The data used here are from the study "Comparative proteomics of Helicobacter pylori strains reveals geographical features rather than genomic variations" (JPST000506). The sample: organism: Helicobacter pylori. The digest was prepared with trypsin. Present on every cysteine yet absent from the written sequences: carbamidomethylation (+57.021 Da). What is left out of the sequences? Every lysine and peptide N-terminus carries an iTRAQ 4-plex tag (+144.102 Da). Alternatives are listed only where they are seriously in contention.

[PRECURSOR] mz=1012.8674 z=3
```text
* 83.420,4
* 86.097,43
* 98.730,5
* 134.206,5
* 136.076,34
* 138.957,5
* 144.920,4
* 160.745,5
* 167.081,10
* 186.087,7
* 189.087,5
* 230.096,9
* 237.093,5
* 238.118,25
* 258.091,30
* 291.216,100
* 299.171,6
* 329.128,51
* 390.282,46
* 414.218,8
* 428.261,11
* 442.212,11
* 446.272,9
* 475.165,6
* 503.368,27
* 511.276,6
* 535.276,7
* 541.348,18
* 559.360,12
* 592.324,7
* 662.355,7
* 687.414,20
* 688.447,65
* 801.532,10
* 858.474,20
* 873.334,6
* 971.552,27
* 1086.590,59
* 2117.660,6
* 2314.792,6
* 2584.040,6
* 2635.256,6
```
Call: TVTLQGNLDPCALYASEEEIGQLVK
Certainty: highly likely
PTMs: only the fixed ones; Molecular formula: C127[13C]6H218N32[15N]2O44S; Error: +2.5 ppm; Explained intensity: 82%; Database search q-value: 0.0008; Measured neutral mass: 3035.580 Da; Order not shown by the fragments: T1-T3, G6-N7, P10-E19, G21-Q22
Peak assignments: imm. L/I at 86.097 | imm. Y at 136.076 | internal QG at 186.087 | internal PC-CO at 230.096 | internal PC at 258.091 | y(1) at 291.216 | internal LQG at 299.171 | internal PCA at 329.128 | y(2) at 390.282 | b(3)-H2O at 428.261 | internal PCAL at 442.212 | b(3) at 446.272 | internal SEEE at 475.165 | y(3) at 503.368 | b(4)-H2O at 541.348 | b(4) at 559.360 | b(5) at 687.414 | y(5) at 688.447 | y(6) at 801.532 | b(7) at 858.474 | b(8) at 971.552 | b(9) at 1086.590